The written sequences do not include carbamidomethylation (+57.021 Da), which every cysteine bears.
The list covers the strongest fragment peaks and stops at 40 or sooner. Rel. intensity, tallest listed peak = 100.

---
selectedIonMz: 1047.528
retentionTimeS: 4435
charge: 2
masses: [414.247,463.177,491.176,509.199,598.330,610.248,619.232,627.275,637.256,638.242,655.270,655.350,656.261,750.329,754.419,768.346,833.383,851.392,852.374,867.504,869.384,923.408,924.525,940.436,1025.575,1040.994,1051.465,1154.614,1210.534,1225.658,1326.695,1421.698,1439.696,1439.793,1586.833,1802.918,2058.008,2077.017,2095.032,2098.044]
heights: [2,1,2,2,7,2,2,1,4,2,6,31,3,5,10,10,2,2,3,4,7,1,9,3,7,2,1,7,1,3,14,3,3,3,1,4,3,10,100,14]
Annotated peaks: 414.247: y4; 598.330: y6; 655.350: y7; 754.419: y8; 867.504: y9; 924.525: y10; 1025.575: y11; 1154.614: y12; 1225.658: y13; 1326.695: y14; 1439.793: y15; 1586.833: y16; 655.270: b5; 768.346: b6; 940.436: b8; 1439.696: b13; 491.176: b4-NH3; 637.256: b5-H2O; 638.242: b5-NH3; 851.392: b7-H2O; 852.374: b7-NH3; 923.408: b8-NH3; 1051.465: b9-H2O; 1210.534: b11-NH3; 1421.698: b13-H2O; 627.275: a5
Top candidate: EYNTFITAETGLVGPSPAAR - 99%
Chemical formula: C93H144N24O31 | Intensity explained: 47% | Backbone bonds with an ion: 12 of 19 | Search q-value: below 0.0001 | Residues the ladder does not order: E1-T4, P15-S16, P17-R20

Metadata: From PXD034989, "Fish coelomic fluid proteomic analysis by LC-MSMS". Proteolysis: trypsin. The measurements were made on timsTOF Pro.